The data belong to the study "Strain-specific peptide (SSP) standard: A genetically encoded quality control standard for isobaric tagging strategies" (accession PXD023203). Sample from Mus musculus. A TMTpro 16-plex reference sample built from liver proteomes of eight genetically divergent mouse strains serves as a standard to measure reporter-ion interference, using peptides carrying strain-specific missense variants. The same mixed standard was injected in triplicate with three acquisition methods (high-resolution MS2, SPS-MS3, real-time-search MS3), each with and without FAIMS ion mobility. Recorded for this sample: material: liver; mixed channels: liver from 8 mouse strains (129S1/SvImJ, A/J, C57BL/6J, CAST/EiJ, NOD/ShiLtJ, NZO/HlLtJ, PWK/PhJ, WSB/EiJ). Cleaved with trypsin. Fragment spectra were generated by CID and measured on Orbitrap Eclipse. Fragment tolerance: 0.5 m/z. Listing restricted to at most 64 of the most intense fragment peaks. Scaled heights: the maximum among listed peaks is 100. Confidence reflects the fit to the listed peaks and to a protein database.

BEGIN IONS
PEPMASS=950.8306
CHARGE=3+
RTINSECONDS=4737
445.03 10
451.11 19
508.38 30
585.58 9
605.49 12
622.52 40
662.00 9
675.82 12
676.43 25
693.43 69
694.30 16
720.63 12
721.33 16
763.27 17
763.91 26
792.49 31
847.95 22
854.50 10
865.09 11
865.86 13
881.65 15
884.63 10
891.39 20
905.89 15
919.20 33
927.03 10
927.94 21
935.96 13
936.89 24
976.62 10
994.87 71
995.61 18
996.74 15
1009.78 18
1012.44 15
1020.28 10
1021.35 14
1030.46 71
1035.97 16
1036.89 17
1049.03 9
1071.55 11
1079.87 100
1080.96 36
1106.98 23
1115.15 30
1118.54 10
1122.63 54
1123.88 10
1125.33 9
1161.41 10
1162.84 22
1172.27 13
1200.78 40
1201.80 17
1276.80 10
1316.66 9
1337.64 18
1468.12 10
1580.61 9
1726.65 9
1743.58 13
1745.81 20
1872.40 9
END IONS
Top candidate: (tmtpro)-TAGTQPYVGTDTTENFAVANGK(tmtpro) (0.90)
PTMs: a TMTpro tag on the N-terminus and a TMTpro tag on K22
Precursor mass error: +0.3 ppm
Backbone bonds with an ion: 7 of 21
Species: Mus musculus
Stretches of unproven order: T1-V8, G9-F16
Ion assignments:
ion	m/z
y2	508.38
y3	622.52
y4-NH3	676.43
y4	693.43
y4 isotope	694.30
y5	792.49
y14²⁺	865.09
b16²⁺	994.87
a7	995.61
b17²⁺	1030.46
b18²⁺	1079.87
b19²⁺	1115.15
b8	1122.63
b20²⁺	1172.27
b21²⁺	1200.78